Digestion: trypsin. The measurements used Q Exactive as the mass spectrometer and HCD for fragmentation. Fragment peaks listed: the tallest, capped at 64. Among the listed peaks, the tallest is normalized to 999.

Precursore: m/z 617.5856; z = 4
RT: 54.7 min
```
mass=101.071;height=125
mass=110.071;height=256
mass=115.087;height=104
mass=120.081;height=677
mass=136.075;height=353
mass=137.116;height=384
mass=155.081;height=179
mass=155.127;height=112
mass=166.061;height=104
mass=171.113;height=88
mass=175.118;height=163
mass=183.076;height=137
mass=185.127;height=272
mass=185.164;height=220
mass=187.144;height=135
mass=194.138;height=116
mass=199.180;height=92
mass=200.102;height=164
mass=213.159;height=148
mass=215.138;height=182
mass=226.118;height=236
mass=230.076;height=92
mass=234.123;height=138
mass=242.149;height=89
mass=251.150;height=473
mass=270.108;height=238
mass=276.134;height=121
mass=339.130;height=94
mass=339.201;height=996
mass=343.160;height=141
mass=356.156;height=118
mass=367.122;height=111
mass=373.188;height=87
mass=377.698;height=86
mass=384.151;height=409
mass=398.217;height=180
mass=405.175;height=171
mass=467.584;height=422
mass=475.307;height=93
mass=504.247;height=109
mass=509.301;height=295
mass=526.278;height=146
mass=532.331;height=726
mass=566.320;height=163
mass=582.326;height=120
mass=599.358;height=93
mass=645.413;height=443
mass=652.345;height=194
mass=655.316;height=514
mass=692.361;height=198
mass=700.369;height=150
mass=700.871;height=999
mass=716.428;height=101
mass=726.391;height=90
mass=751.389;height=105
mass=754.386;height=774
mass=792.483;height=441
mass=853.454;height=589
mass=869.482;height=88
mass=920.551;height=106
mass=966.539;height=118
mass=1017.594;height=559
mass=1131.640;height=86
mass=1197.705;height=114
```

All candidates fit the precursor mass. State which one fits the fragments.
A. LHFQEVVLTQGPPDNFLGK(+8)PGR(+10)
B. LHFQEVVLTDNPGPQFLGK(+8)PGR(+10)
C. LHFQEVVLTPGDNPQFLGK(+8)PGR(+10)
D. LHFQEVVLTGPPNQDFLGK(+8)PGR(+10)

It is C, LHFQEVVLTPGDNPQFLGK(+8)PGR(+10). Match counts for b and y ions: 18 for A, 21 for B, 23 for C and 18 for D.

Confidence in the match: 99%
Ion assignments:
185.127  y_1+ +R(+10)
242.149  y_2+ +G
339.201  y_3+ +P
475.307  y_4+ +K(+8)
532.331  y_5+ +G
645.413  y_6+ +L
792.483  y_7+ +F
1017.594  y_9+ +PQ
509.301  y_9++
1131.640  y_10+ +N
566.320  y_10++
652.345  y_12++ +GD
700.871  y_13++ +P
467.584  y_13+++
751.389  y_14++ +T
251.150  b_2+ +LH
398.217  b_3+ +F
526.278  b_4+ +Q
655.316  b_5+ +E
754.386  b_6+ +V
377.698  b_6++
853.454  b_7+ +V
966.539  b_8+ +L
692.361  y_13-NH3++
726.391  a_6+
155.081  int(PG)
171.113  int(LG)
185.164  int(VL-CO)
187.144  int(LT-CO)
194.138  int(GK(+8))
213.159  int(VL)
215.138  int(LT)
226.118  int(PQ)
230.076  int(DN)
270.108  int(PGD)
276.134  int(FQ)
373.188  int(PQF)
384.151  int(PGDN)
405.175  int(FQE)
504.247  int(FQEV)
101.071  immonium Q
110.071  immonium H
120.081  immonium F